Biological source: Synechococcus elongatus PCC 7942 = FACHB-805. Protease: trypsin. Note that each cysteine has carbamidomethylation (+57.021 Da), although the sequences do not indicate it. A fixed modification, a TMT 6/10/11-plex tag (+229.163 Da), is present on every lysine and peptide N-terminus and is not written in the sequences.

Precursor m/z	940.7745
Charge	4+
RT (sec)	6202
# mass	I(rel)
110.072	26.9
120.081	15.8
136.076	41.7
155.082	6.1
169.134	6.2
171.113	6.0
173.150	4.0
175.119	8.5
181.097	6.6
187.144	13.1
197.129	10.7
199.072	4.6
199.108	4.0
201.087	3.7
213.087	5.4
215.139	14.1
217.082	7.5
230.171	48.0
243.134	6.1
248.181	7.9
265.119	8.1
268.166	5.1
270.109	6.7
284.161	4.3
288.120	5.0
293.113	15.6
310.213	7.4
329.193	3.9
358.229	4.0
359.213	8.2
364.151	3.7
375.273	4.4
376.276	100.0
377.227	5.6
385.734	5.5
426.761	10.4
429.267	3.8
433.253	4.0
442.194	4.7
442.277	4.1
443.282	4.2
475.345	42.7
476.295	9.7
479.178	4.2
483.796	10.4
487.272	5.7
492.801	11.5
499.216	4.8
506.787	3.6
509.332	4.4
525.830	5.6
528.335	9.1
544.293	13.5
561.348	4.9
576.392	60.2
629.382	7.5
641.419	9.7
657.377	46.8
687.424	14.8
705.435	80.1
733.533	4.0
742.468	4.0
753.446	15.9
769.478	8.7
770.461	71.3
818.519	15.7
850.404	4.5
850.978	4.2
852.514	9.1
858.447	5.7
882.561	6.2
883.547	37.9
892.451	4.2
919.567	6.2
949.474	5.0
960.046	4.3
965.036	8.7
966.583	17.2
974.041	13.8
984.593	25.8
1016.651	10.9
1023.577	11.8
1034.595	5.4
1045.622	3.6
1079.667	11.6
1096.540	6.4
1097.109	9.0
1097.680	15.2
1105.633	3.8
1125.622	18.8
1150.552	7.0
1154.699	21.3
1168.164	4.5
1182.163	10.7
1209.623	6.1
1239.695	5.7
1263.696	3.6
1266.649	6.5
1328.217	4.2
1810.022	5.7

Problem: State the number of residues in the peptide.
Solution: It contains 30 residues.

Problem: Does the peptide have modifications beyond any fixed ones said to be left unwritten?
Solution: Modifications to report: none.

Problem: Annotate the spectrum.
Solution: 376.276: y1 +K; 475.345: y2 +V; 576.392: y3 +T; 705.435: y4 +E; 818.519: y5 +I; 919.567: y6 +T; 1034.595: y7 +D; 1105.633: y8 +A; 359.213: b1 +E; 487.272: b2 +Q; 544.293: b3 +G; 657.377: b4 +L; 770.461: b5 +L; 883.547: b6 +I; 984.593: b7 +T; 1097.680: b8 +L; 1154.699: b9 +G; 1810.022: b15; 974.041: b16^2 +H; 1023.577: b17^2 +V; 1097.109: b18^2 +F; 1125.622: b19^2 +G; 1182.163: b20^2 +I; 1263.696: b21^2 +Y; 1328.217: b22^2 +E; 687.424: y4-H2O; 966.583: b7-H2O; 1079.667: b8-H2O; 965.036: b16-H2O^2; 629.382: a4; 742.468: a5; 155.082: GP internal; 171.113: GL internal; 181.097: PT-H2O internal; 187.144: IT-CO internal; 197.129: IT-H2O internal; 199.072: DT-H2O internal; 199.108: PT internal; 201.087: EA internal; 215.139: IT internal; 217.082: DT internal; 243.134: IE internal; 265.119: YE-CO internal; 268.166: LGP internal; 270.109: ADT-H2O internal; 288.120: ADT internal; 293.113: YE internal; 364.151: YEA internal; 442.194: PTQD internal; 479.178: YEAD internal; 110.072: immonium H; 120.081: immonium F; 136.076: immonium Y; 230.171: cleaved tag

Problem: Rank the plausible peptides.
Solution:
1. EQGLLITLGPTQDLTHVFGIYEADTIETVK (prob. 99%)

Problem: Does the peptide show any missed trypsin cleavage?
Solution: Count: 0.

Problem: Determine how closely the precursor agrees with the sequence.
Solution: +8.0 ppm, based on a calculated m/z of 940.7670.